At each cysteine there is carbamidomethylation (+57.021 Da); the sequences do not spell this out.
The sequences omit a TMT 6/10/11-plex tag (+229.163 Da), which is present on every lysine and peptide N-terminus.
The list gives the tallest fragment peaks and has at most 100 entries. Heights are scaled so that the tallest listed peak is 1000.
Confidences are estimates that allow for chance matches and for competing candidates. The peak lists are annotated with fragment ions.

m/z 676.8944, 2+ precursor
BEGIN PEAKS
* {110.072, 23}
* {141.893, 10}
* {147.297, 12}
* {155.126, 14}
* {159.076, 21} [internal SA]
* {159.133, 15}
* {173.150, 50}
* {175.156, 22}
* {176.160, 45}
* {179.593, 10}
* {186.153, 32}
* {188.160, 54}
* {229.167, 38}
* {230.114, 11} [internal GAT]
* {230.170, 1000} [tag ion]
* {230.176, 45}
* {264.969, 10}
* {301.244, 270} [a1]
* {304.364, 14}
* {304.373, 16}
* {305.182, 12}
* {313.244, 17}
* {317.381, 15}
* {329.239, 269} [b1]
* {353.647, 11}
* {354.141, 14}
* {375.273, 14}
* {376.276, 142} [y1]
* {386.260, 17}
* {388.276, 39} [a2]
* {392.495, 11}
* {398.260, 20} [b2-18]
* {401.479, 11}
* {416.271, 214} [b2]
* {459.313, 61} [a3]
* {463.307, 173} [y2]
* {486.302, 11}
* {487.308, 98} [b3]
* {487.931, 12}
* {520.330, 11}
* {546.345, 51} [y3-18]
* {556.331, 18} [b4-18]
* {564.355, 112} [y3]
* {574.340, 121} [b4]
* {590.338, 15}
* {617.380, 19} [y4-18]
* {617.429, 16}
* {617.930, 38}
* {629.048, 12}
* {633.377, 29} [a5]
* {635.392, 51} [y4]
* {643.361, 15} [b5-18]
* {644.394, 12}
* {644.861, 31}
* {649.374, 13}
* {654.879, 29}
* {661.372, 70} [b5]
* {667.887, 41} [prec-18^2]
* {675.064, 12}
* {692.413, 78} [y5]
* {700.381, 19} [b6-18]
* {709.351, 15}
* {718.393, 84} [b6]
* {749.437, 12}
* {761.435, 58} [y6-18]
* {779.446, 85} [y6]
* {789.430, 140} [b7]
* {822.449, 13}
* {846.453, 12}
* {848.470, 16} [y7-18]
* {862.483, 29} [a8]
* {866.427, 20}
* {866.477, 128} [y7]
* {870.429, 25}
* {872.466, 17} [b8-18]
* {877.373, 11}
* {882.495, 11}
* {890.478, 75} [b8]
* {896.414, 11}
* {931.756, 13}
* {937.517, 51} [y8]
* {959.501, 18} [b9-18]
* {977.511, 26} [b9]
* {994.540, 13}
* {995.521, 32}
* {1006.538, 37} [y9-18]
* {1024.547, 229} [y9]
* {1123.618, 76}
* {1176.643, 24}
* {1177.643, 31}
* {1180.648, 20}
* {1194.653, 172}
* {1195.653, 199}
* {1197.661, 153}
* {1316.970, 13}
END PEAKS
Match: VSASSGATSK (confident, 99%)
PTMs: only the fixed ones
Elemental formula: C51[13C]8H103N13[15N]2O20
Precursor error: +2.2 ppm
Matched intensity: 71%
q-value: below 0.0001
From protein: Isoform 5 of Calpastatin (CAST, P20810-5)
Taxon: Homo sapiens
Neutral mass: 1351.774 Da

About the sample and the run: The specimen is from Homo sapiens. Sample details: run type: fraction series; material: cells; fraction: 7. The protease used was trypsin. Fragment spectra were generated by HCD and measured on Q Exactive HF.